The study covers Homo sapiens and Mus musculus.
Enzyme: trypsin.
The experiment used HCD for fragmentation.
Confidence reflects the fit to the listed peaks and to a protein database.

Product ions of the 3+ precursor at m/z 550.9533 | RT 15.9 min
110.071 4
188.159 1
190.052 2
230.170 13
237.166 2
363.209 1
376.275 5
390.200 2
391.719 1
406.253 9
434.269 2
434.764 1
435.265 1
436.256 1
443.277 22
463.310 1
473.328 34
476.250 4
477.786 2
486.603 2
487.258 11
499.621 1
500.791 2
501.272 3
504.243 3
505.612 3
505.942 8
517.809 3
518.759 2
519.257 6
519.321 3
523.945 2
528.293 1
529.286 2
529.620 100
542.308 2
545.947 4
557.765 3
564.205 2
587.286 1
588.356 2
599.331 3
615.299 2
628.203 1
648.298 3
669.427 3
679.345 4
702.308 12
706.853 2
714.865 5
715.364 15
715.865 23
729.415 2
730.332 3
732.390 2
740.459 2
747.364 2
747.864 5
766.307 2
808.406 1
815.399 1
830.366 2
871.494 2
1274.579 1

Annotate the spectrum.
y1 (376.28), y2 (473.33), y2^2+ (237.17), y6^2+ (443.28), y7^2+ (500.79), b1 (390.20), b2 (504.24), b4 (766.31), y4-NH3 (669.43), y5-NH3 (740.46), y6-NH3^2+ (434.76), b4-CH4SO (702.31), b5-CH4SO (830.37), a2 (476.25), precursor-CH4SO^3+ (529.62), tag ion (230.17), y6-NH3^2+ isotope (435.27)

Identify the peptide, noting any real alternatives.
1. (tmt)-C(cam)NM(ox)DQAGRPK(tmt): 99%

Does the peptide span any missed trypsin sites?
None were missed.

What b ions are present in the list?
b1, b2 and b4.

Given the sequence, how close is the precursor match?
m/z (calc) = 550.9534; error = -0.2 ppm.